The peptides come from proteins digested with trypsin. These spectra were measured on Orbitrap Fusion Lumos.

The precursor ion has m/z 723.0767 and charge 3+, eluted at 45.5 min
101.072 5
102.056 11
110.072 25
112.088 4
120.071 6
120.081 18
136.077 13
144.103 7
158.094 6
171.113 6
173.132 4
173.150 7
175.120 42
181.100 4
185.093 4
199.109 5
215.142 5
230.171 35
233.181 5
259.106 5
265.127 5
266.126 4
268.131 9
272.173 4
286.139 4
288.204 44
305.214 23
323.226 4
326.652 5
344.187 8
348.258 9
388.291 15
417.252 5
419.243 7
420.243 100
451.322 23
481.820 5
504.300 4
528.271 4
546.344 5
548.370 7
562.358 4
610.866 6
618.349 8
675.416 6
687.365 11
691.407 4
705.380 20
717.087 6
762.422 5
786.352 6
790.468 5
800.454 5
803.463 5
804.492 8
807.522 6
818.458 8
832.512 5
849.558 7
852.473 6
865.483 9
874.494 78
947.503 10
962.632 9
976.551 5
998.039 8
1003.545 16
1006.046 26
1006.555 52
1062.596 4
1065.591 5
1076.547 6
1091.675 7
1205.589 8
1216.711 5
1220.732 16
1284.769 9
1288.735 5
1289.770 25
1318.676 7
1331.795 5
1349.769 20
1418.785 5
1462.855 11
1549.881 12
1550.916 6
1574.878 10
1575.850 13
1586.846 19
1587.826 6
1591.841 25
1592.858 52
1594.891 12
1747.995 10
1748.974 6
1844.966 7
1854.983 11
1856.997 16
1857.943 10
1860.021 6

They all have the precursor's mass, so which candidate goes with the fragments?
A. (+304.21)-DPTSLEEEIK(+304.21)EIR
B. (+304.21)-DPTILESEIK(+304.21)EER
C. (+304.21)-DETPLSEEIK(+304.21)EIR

It is A, (+304.21)-DPTSLEEEIK(+304.21)EIR.

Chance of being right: 0.99
Peak labels: 175.12 [y1], 288.20 [y2], 417.25 [y3], 849.56 [y4], 962.63 [y5], 481.82 [y5++], 1091.68 [y6], 546.34 [y6++], 1220.73 [y7], 610.87 [y7++], 1349.77 [y8], 1462.86 [y9], 1549.88 [y10], 1748.00 [y12], 874.49 [y12++], 420.24 [b1], 618.35 [b3], 705.38 [b4], 818.46 [b5], 947.50 [b6], 1076.55 [b7], 1205.59 [b8], 1318.68 [b9], 158.09 [y1-NH3], 832.51 [y4-NH3], 865.48 [y12-H2O++], 687.37 [b4-H2O], 800.45 [b5-H2O], 790.47 [a5], 268.13 [PTS-H2O internal], 286.14 [PTS internal], 528.27 [PTSLE internal], 102.06 [immonium E], 112.09 [immonium R-NH3], 305.21 [cleaved tag]